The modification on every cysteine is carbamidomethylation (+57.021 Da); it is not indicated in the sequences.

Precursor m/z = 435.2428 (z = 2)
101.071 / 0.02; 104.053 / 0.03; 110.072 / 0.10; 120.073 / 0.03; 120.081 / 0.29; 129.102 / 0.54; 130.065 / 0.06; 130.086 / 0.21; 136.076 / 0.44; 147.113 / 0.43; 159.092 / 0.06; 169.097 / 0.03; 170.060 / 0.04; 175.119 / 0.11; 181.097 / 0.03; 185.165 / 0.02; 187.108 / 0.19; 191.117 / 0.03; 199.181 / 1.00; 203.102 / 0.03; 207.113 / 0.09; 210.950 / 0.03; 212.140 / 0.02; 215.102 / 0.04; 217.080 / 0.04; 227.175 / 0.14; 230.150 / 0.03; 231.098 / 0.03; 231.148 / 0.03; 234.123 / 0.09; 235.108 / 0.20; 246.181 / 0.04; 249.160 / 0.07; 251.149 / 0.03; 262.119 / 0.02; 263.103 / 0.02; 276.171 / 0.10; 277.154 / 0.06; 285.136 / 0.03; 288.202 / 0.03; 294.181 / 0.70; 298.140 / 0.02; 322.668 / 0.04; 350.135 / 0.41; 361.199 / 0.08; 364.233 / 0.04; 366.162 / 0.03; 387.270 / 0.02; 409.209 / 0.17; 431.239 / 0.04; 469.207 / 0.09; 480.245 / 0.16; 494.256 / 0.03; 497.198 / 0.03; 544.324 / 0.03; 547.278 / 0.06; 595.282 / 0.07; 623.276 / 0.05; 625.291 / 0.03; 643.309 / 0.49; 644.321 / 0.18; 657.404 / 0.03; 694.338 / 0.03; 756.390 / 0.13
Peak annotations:
m/z 199.18: a2
m/z 294.18: y2
m/z 129.10: y1-H2O
m/z 643.31: y5
m/z 136.08: imm Y
m/z 147.11: y1
m/z 350.14: int(YAD)
m/z 120.08: imm F
m/z 130.09: y1-NH3
m/z 235.11: int(YA)
m/z 409.21: y3
m/z 480.25: y4
m/z 227.18: b2
m/z 756.39: y6
m/z 276.17: y2-H2O
m/z 207.11: int(YA-CO)
m/z 277.15: y2-NH3
m/z 263.10: int(DF)
Putative IDs: {"IIYADFK": "tentative", "ILYADFK": "tentative"}
The I/L forms fit the peaks equally well.

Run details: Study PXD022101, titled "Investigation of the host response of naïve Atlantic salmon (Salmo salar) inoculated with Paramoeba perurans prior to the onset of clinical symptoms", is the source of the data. The biological material was derived from Salmo salar. Sample details: material: blood serum. Proteins were cut into peptides with trypsin. Mass spectrometer Q Exactive, fragmentation HCD.